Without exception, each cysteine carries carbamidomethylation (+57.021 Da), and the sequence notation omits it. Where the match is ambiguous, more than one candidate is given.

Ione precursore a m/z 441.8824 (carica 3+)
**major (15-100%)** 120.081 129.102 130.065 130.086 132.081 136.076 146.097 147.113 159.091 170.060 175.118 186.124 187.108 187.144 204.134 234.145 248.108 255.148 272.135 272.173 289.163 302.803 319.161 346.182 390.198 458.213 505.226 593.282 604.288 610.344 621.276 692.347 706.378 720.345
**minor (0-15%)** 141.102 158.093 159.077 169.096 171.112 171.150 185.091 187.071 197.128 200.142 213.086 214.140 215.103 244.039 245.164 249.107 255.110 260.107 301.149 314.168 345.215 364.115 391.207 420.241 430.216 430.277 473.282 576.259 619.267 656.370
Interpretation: RDWYVVDADGK [confident]
Monoisotopic mass: 1322.6255 Da
Matched intensity: 57%
Backbone bonds with an ion: 9 of 10
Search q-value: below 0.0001
Measured neutral mass: 1322.625 Da
Order not shown by the fragments: R1-D2
Identified fragments: y2 = 204.134; y1-H2O = 129.102; a4 = 593.282; b4 = 621.276; y3 = 319.161; b2 = 272.135; immonium Y = 136.076; y5 = 505.226; y1 = 147.113; y1-NH3 = 130.086; a5 = 692.347; y4 = 390.198; y6 = 604.288; immonium W = 159.091; b3 = 458.213; y2-H2O = 186.124; y2-NH3 = 187.108; b5 = 720.345; b2-NH3 = 255.110; int DA-CO = 159.077; int VVD = 314.168; int VD = 215.103; a3 = 430.216; int DA = 187.071; y3-H2O = 301.149

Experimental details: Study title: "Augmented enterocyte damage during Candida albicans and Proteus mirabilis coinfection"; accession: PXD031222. The study covers Candida albicans and Proteus mirabilis HI4320. Conditions of this sample: strain: HI4320; medium: KBM cell culture medium; treatment: none (unconditioned medium); time: 5 h. The peptides result from digestion with trypsin. Acquired on Q Exactive HF.